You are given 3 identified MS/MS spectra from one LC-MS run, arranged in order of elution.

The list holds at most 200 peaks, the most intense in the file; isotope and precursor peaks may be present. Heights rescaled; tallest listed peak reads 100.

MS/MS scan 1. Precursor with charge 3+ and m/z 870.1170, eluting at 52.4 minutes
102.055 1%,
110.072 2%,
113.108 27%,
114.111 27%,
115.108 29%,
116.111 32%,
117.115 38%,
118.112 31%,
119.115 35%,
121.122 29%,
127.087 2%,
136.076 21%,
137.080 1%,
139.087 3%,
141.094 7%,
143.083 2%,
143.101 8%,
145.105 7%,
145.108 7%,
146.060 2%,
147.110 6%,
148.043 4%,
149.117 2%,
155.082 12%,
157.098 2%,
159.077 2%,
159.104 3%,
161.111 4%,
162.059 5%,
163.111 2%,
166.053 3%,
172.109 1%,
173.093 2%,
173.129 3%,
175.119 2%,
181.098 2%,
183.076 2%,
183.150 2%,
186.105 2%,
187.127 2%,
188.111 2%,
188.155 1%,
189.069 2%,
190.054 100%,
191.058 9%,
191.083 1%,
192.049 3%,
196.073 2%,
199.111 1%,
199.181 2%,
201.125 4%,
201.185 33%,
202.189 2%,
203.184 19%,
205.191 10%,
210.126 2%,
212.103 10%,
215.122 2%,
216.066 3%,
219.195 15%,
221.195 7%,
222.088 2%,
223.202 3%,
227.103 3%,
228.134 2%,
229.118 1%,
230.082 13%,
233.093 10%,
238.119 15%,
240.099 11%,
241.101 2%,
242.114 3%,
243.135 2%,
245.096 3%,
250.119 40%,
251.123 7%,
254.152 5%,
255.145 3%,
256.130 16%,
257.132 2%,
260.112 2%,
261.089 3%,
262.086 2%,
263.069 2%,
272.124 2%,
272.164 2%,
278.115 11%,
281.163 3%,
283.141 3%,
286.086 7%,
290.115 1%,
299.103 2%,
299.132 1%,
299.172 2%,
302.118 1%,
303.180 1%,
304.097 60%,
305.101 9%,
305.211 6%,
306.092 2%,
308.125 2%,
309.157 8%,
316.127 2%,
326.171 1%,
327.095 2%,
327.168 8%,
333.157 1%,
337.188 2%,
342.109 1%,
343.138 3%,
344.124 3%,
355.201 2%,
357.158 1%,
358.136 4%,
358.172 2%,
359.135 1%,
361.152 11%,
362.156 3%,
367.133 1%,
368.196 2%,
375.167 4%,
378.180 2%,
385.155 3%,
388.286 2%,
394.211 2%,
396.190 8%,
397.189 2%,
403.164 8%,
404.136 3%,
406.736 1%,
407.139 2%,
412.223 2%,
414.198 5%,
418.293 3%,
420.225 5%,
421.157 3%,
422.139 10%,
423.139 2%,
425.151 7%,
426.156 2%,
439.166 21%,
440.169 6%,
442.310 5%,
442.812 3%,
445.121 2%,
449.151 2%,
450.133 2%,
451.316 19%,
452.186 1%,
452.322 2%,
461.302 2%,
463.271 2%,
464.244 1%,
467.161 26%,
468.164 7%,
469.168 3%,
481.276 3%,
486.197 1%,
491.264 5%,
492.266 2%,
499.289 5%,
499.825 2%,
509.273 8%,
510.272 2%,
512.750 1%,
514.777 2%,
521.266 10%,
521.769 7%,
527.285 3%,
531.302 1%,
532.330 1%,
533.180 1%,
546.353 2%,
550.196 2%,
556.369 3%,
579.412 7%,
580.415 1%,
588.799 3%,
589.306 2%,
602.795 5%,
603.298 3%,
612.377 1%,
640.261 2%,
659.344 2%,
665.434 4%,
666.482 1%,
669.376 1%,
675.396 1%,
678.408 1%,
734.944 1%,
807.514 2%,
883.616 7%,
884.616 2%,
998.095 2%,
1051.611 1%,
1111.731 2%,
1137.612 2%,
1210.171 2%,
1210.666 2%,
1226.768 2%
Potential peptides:
- (ac)-M(ox)NYM(ox)PGTASLIEDIDK(itraq8)K(itraq8), probability 0.90
Identified fragments:
* 102.055 = immonium E
* 113.108 = tag reporter
* 114.111 = tag reporter
* 115.108 = tag reporter
* 116.111 = tag reporter
* 117.115 = tag reporter
* 118.112 = tag reporter
* 119.115 = tag reporter
* 121.122 = tag reporter
* 136.076 = immonium Y
* 137.080 = immonium Y 13C
* 162.059 = a1
* 190.054 = b1
* 191.058 = b1 13C
* 238.119 = PGT-18 internal
* 240.099 = b2-64
* 241.101 = b2-64 13C
* 254.152 = ASL-18 internal
* 256.130 = PGT internal
* 257.132 = PGT internal 13C
* 272.164 = ASL internal
* 286.086 = b2-18
* 302.118 = M(ox)PG internal
* 304.097 = b2
* 305.101 = b2 13C
* 305.211 = intact tag
* 327.168 = PGTA internal
* 403.164 = b3-64
* 414.198 = PGTAS internal
* 425.151 = NYM(ox) internal
* 426.156 = NYM(ox) internal 13C
* 439.166 = a3
* 440.169 = a3 13C
* 442.310 = y2^2
* 442.812 = y2^2 13C
* 449.151 = b3-18
* 450.133 = b3-17
* 451.316 = y1
* 452.322 = y1 13C
* 467.161 = b3
* 468.164 = b3 13C
* 469.168 = b3 13C2
* 499.825 = y3^2
* 527.285 = PGTASL internal
* 550.196 = b4-64
* 556.369 = y4^2
* 678.408 = y6^2
* 734.944 = y7^2
* 883.616 = y2
* 884.616 = y2 13C
* 998.095 = y13^2
* 1111.731 = y4
* 1210.171 = y16^2
* 1210.666 = y16^2 13C
* 1226.768 = y5

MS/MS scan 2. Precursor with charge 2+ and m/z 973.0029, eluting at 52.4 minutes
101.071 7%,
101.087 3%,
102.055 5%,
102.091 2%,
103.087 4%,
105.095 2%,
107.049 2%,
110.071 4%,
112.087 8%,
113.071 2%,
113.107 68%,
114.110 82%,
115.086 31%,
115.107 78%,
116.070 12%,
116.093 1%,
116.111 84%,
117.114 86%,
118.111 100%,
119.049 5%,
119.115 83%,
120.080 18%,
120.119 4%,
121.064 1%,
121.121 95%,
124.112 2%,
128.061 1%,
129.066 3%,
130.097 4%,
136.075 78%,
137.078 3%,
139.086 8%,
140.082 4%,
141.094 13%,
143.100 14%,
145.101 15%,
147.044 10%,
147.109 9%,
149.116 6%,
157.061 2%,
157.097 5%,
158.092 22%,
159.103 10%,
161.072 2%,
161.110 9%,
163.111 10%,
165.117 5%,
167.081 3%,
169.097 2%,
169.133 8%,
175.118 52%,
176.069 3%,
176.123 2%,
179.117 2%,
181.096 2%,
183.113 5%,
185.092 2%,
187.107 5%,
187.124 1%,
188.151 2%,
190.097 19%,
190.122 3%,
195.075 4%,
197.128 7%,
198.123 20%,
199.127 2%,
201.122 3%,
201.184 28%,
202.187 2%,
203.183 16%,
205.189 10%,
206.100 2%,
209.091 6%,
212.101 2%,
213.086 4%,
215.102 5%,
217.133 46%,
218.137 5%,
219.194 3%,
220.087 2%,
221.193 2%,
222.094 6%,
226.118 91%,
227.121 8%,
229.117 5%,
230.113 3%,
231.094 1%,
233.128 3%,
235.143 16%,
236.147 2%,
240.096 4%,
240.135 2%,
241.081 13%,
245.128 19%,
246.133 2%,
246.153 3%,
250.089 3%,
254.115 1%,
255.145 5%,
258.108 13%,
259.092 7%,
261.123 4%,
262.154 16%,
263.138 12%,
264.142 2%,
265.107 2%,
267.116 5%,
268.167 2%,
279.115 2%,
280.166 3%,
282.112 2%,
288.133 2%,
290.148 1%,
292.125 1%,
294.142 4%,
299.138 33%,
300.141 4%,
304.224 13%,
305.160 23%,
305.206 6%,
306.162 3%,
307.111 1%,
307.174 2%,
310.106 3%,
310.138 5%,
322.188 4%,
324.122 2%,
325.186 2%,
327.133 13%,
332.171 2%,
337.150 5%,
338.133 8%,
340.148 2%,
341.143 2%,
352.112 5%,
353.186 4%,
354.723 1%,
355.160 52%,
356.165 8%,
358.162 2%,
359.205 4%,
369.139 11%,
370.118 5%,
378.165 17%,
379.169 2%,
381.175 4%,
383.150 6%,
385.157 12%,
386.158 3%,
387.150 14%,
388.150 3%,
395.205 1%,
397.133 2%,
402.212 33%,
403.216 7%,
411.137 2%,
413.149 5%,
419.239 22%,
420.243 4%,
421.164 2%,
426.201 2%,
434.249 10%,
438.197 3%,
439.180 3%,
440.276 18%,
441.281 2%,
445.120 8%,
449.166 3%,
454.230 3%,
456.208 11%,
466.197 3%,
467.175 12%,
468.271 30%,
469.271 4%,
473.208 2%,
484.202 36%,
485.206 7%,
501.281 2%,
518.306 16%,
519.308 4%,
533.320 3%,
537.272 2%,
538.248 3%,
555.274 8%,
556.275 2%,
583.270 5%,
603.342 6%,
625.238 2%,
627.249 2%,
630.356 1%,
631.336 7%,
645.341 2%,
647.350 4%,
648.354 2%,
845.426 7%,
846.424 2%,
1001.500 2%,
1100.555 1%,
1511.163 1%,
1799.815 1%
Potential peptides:
- (itraq8)-YYVDVPQEEVPFR, probability 0.99
Identified fragments:
* 101.071 = immonium Q
* 102.055 = immonium E
* 112.087 = immonium R-17
* 113.107 = tag reporter
* 114.110 = tag reporter
* 115.107 = tag reporter
* 116.111 = tag reporter
* 117.114 = tag reporter
* 118.111 = tag reporter
* 119.115 = tag reporter
* 120.119 = tag reporter
* 121.121 = tag reporter
* 136.075 = immonium Y
* 137.078 = immonium Y 13C
* 158.092 = y1-17
* 175.118 = y1
* 176.123 = y1 13C
* 305.160 = y2-17
* 305.206 = intact tag
* 306.162 = y2-17 13C
* 322.188 = y2
* 325.186 = VPQ internal
* 337.150 = PQE-18 internal
* 340.148 = EEV-18 internal
* 355.160 = PQE internal
* 356.165 = PQE internal 13C
* 358.162 = EEV internal
* 369.139 = QEE-18 internal
* 378.165 = YVD internal
* 379.169 = YVD internal 13C
* 387.150 = QEE internal
* 388.150 = QEE internal 13C
* 402.212 = y3-17
* 403.216 = y3-17 13C
* 419.239 = y3
* 420.243 = y3 13C
* 440.276 = a1
* 441.281 = a1 13C
* 454.230 = VPQE internal
* 468.271 = b1
* 469.271 = b1 13C
* 484.202 = PQEE internal
* 485.206 = PQEE internal 13C
* 501.281 = y4-17
* 518.306 = y4
* 519.308 = y4 13C
* 583.270 = PQEEV internal
* 603.342 = a2
* 631.336 = b2
* 647.350 = y5
* 648.354 = y5 13C
* 845.426 = b4
* 846.424 = b4 13C
* 1001.500 = y8

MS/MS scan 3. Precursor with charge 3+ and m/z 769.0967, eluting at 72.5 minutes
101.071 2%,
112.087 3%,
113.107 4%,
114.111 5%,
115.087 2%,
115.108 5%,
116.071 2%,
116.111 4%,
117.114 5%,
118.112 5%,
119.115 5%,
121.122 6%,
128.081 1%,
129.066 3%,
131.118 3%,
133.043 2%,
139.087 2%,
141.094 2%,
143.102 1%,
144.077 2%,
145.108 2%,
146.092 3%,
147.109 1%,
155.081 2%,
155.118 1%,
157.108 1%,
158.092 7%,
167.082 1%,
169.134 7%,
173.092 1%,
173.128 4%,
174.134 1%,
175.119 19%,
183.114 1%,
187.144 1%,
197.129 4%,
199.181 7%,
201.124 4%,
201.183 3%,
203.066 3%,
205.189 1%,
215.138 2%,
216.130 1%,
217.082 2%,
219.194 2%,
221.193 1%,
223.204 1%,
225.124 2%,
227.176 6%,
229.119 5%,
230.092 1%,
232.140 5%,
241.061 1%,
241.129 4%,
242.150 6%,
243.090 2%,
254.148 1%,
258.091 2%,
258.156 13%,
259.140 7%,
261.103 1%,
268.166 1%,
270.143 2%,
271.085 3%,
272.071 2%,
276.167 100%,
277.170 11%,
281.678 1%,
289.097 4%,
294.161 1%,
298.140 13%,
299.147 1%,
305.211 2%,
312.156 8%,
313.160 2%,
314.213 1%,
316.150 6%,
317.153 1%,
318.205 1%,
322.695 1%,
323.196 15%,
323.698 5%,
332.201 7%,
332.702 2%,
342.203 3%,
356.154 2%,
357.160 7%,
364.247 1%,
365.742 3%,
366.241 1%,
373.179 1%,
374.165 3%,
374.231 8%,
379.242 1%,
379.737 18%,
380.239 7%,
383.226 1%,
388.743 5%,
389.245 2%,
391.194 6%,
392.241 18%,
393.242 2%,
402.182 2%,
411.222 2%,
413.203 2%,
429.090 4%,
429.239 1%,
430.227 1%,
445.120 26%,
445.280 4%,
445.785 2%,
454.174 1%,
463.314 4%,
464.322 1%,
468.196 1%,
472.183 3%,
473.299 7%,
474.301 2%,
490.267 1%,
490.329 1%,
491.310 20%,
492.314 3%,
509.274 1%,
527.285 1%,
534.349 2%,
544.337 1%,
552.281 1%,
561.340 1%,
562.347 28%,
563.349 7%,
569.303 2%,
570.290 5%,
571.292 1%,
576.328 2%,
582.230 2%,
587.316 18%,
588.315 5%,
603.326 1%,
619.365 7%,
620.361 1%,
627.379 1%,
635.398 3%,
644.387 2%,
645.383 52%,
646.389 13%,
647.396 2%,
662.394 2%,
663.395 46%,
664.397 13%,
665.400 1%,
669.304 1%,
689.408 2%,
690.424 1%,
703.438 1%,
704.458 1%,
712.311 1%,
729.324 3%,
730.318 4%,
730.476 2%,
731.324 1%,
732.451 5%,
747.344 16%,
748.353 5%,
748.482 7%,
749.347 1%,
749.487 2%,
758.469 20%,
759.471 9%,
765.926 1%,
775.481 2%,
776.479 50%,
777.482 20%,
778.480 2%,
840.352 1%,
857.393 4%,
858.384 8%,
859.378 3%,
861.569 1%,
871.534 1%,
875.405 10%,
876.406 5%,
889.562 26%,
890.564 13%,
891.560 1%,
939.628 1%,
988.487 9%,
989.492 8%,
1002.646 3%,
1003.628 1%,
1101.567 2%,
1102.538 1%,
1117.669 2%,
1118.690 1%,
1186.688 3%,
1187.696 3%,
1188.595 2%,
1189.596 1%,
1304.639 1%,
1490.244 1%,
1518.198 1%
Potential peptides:
- (itraq8)-SVATLILDSLLQC(cam)PVDTR, probability 0.99
Identified fragments:
* 101.071 = immonium Q
* 112.087 = immonium R-17
* 113.107 = tag reporter
* 114.111 = tag reporter
* 115.108 = tag reporter
* 116.111 = tag reporter
* 117.114 = tag reporter
* 118.112 = tag reporter
* 119.115 = tag reporter
* 121.122 = tag reporter
* 133.043 = immonium C(cam)
* 155.081 = AT-18 internal
* 157.108 = y1-18
* 158.092 = y1-17
* 169.134 = PV-28 internal
* 173.092 = AT internal
* 173.128 = SL-28 internal
* 174.134 = SL-28 internal 13C
* 175.119 = y1
* 183.114 = SL-18 internal
* 187.144 = TL-28 internal
* 197.129 = PV internal
* 199.181 = LI-28 internal
* 201.124 = SL internal
* 203.066 = DS internal
* 215.138 = TL internal
* 217.082 = DT internal
* 227.176 = LI internal
* 229.119 = LD internal
* 230.092 = C(cam)P-28 internal
* 242.150 = LQ internal
* 258.091 = C(cam)P internal
* 258.156 = y2-18
* 259.140 = y2-17
* 261.103 = QC(cam)-28 internal
* 276.167 = y2
* 277.170 = y2 13C
* 289.097 = QC(cam) internal
* 294.161 = y5^2
* 298.140 = LDS-18 internal
* 299.147 = LDS-18 internal 13C
* 305.211 = intact tag
* 312.156 = PVD internal
* 313.160 = PVD internal 13C
* 316.150 = LDS internal
* 317.153 = LDS internal 13C
* 342.203 = ILD internal
* 357.160 = C(cam)PV internal
* 364.247 = a1
* 373.179 = y3-18
* 391.194 = y3
* 392.241 = b1
* 393.242 = b1 13C
* 402.182 = LQC(cam) internal
* 413.203 = PVDT internal
* 429.239 = ILDS internal
* 463.314 = a2
* 464.322 = a2 13C
* 472.183 = C(cam)PVD internal
* 473.299 = b2-18
* 474.301 = b2-18 13C
* 490.267 = y4
* 491.310 = b2
* 492.314 = b2 13C
* 534.349 = a3
* 544.337 = b3-18
* 562.347 = b3
* 563.349 = b3 13C
* 569.303 = y5-18
* 570.290 = y5-17
* 571.292 = y5-17 13C
* 587.316 = y5
* 588.315 = y5 13C
* 635.398 = a4
* 645.383 = b4-18
* 646.389 = b4-18 13C
* 647.396 = b4-18 13C2
* 663.395 = b4
* 664.397 = b4 13C
* 665.400 = b4 13C2
* 729.324 = y6-18
* 730.318 = y6-17
* 731.324 = y6-17 13C
* 747.344 = y6
* 748.353 = y6 13C
* 748.482 = a5
* 749.347 = y6 13C2
* 749.487 = a5 13C
* 758.469 = b5-18
* 759.471 = b5-18 13C
* 776.479 = b5
* 777.482 = b5 13C
* 778.480 = b5 13C2
* 857.393 = y7-18
* 858.384 = y7-17
* 859.378 = y7-17 13C
* 861.569 = a6
* 875.405 = y7
* 876.406 = y7 13C
* 889.562 = b6
* 890.564 = b6 13C
* 891.560 = b6 13C2
* 988.487 = y8
* 989.492 = y8 13C
* 1002.646 = b7
* 1101.567 = y9
* 1117.669 = b8
* 1118.690 = b8 13C
* 1186.688 = b9-18
* 1187.696 = b9-18 13C
* 1188.595 = y10
* 1189.596 = y10 13C

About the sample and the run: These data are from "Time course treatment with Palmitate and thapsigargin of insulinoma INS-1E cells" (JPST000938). The sample was taken from Rattus rattus. Experimental condition: material: INS-1E insulinoma cells; strain: INS-1E. The proteins underwent trypsin digestion. The fragmentation method was HCD, and the measurements were made on LTQ Orbitrap Velos.